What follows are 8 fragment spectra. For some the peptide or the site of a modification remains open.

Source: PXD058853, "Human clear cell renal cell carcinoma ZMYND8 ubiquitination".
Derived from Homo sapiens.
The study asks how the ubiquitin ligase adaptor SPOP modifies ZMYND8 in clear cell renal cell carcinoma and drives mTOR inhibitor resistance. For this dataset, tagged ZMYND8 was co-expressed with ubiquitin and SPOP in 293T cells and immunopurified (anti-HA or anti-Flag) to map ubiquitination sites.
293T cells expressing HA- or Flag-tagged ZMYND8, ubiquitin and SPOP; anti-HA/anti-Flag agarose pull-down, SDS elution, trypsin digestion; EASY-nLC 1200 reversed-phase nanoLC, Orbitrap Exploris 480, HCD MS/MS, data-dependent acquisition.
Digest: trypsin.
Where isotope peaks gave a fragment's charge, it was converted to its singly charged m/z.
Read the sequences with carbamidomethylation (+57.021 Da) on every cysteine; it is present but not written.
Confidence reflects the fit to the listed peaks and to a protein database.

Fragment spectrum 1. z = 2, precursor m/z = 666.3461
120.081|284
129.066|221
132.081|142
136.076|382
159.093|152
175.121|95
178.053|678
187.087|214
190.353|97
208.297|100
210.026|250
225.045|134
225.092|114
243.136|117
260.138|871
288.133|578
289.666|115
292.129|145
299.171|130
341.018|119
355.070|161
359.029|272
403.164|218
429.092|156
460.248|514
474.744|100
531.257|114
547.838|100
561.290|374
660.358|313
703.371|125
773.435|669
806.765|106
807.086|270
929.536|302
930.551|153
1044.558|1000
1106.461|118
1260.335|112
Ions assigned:
460.248 → y_4
561.290 → y_5
660.358 → y_6
773.435 → y_7
929.536 → y_9
1044.558 → y_10
288.133 → b_2
403.164 → b_3
260.138 → a_2
159.093 → imm(W)
Ranking:
1) TWDGVIVTPSEK (99%)
Chemical formula: C60H94N14O20 | Monoisotopic mass: 1330.6769 Da | Share of listed intensity explained: 49% | Cleavages seen: 6 of 11 | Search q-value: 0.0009 | Termini: one end was not made by the enzyme

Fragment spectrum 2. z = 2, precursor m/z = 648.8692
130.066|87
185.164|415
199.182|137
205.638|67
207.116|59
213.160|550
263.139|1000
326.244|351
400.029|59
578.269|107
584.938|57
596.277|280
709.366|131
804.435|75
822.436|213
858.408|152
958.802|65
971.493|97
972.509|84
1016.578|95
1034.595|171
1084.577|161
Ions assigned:
263.139 → y_2
858.408 → y_8
971.493 → y_9
1084.577 → y_10
213.160 → b_2
326.244 → b_3
1034.595 → b_10
185.164 → a_2
Ranking:
1) LVLIGSNHSLPF (90%)
Chemical formula: C61H97N15O16 | Monoisotopic mass: 1295.7238 Da | Share of listed intensity explained: 66% | Cleavages seen: 4 of 11 | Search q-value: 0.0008 | Termini: one end was not made by the enzyme

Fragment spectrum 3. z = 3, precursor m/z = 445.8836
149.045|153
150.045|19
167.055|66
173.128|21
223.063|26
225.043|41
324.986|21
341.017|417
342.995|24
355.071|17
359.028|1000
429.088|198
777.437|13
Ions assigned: no ion series assigned
Ranking: unassigned

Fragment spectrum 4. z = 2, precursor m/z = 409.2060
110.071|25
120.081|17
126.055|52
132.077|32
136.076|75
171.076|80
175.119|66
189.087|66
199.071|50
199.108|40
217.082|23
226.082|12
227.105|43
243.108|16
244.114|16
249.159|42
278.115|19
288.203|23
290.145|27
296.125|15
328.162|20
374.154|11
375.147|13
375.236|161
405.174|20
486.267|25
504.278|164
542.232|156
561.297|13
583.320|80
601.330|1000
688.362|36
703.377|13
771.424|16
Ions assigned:
175.119 → y_1
288.203 → y_2
375.236 → y_3
504.278 → y_4
601.330 → y_5
688.362 → y_6
217.082 → b_2
486.267 → y_4-H2O
583.320 → y_5-H2O
199.071 → b_2-H2O
296.125 → b_3-H2O
189.087 → a_2
Ranking:
1) ESPESLR (99%)
Chemical formula: C33H56N10O14 | Monoisotopic mass: 816.3977 Da | Share of listed intensity explained: 69% | Cleavages seen: 6 of 6 | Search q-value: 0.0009 | Termini: one end was not made by the enzyme

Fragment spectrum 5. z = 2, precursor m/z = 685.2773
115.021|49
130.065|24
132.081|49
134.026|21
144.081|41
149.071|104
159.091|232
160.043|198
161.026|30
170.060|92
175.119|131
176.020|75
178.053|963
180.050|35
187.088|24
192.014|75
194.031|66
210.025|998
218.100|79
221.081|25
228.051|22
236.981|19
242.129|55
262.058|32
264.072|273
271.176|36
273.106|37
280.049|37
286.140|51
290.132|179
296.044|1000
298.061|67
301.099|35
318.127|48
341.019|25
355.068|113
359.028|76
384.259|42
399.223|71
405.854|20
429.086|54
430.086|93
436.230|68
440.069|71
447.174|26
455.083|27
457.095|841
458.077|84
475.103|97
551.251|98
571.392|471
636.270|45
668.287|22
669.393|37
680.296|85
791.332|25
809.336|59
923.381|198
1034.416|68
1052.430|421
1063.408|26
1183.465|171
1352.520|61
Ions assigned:
175.119 → y_1
436.230 → y_3
551.251 → y_4
680.296 → y_5
809.336 → y_6
923.381 → y_7
1052.430 → y_8
1183.465 → y_9
318.127 → b_2
447.174 → b_3
791.332 → y_6-H2O
1034.416 → y_8-H2O
290.132 → a_2
159.091 → imm(W)
Ranking:
1) WMENEEDFNR (99%)
Chemical formula: C58H80N16O21S | Monoisotopic mass: 1368.5405 Da | Share of listed intensity explained: 21% | Cleavages seen: 8 of 9 | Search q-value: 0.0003 | Termini: one end was not made by the enzyme

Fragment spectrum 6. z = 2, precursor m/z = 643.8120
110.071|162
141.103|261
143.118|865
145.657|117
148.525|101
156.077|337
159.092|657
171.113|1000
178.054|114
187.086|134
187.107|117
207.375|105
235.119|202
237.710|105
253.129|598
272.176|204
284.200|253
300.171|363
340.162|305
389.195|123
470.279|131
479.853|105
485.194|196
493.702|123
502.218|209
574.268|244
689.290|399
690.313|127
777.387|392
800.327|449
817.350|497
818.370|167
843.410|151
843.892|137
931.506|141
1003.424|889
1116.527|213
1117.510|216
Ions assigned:
156.077 → y_1
253.129 → y_2
340.162 → y_3
574.268 → y_5
689.290 → y_6
817.350 → y_7
1003.424 → y_8
502.218 → y_8 2+
1116.527 → y_9
171.113 → b_2
284.200 → b_3
470.279 → b_4
235.119 → y_2-H2O
800.327 → y_7-NH3
493.702 → y_8-NH3 2+
143.118 → a_2
272.176 → internal LW-CO
300.171 → internal LW
110.071 → imm(H)
159.092 → imm(W)
Ranking:
1) AVLWQDSFSPH (99%)
Chemical formula: C60H83N15O17 | Monoisotopic mass: 1285.6091 Da | Share of listed intensity explained: 74% | Cleavages seen: 8 of 10 | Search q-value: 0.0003 | Termini: one end was not made by the enzyme

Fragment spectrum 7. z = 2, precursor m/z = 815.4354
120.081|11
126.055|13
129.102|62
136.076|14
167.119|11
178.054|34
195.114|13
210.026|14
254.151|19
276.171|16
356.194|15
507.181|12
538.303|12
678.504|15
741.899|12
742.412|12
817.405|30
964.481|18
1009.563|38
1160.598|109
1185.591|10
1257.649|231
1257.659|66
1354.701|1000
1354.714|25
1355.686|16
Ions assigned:
817.405 → y_8
964.481 → y_9
1160.598 → y_11
1257.649 → y_12
1354.701 → y_13
741.899 → y_14 2+
276.171 → b_2
129.102 → y_1-H2O
356.194 → b_3-NH3
167.119 → internal PP-CO
195.114 → internal PP
538.303 → internal PPPVF
120.081 → imm(F)
Ranking:
1) FKPPPVFPVDNSSAK (90%)
Chemical formula: C77H116N18O21 | Monoisotopic mass: 1628.8562 Da | Share of listed intensity explained: 84% | Cleavages seen: 6 of 14 | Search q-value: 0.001 | Termini: one end was not made by the enzyme

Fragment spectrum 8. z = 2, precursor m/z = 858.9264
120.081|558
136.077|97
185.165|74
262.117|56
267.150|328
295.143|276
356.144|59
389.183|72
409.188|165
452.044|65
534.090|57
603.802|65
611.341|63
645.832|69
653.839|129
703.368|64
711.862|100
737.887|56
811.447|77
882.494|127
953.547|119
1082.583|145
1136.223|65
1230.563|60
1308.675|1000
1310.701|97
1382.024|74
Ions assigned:
611.341 → y_5
811.447 → y_7
882.494 → y_8
1082.583 → y_10
1308.675 → y_12
711.862 → y_13 2+
295.143 → b_2
409.188 → b_3
645.832 → y_12-H2O 2+
267.150 → a_2
262.117 → internal FN
356.144 → internal PEE
120.081 → imm(F)
136.077 → imm(Y)
Ranking:
1) FFNPEEAATVTSYLK (99%)
Chemical formula: C80H117N17O25 | Monoisotopic mass: 1715.8407 Da | Share of listed intensity explained: 76% | Cleavages seen: 6 of 14 | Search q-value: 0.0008 | Termini: one end was not made by the enzyme